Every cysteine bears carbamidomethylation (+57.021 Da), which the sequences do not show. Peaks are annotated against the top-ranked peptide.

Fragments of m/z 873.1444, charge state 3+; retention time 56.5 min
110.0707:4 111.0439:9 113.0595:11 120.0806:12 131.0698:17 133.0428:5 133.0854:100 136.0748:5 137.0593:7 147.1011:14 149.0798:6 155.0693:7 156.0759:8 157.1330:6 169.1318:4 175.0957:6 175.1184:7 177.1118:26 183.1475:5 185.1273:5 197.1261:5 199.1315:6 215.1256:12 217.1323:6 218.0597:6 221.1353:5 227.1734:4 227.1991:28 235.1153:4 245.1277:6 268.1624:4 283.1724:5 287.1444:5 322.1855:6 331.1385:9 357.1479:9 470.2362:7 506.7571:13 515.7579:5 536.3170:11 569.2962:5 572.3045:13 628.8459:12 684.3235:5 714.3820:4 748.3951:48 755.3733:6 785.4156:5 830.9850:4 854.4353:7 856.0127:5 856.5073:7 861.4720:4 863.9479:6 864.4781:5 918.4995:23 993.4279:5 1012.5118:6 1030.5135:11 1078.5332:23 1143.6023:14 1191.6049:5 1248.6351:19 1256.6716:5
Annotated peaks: [(120.0806, "imm F"), (133.0428, "imm C(cam)"), (175.1184, "y1"), (217.1323, "a2"), (245.1277, "b2"), (268.1624, "internal GLP"), (322.1855, "y2"), (536.3170, "y4"), (748.3951, "y6"), (785.4156, "b8"), (854.4353, "b9-H2O"), (861.4720, "y7"), (864.4781, "y16-H2O(2+)"), (918.4995, "y8"), (1012.5118, "b11-H2O"), (1030.5135, "b11"), (1078.5332, "y9"), (1143.6023, "b12"), (1191.6049, "y10"), (1248.6351, "y11"), (1256.6716, "b13")]
Candidates, best first:
#1 FPPTAATVSSALLLGICGLPDTIFR (prob. 0.99)
PTMs: only the fixed ones | Intensity explained: 35% | Precursor neutral mass: 2616.411 Da | Stretches of unproven order: F1-P2, P3-V8, S9-A11, P20-D21, T22-I23

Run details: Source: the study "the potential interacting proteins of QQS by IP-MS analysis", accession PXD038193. The sample was obtained from Arabidopsis thaliana. The sample: material: anthers; time: flower stage 12-15; genotype: wild type; extract: anti-FLAG immunoprecipitation. The sample was digested using trypsin. MS/MS on LTQ, fragmentation by HCD.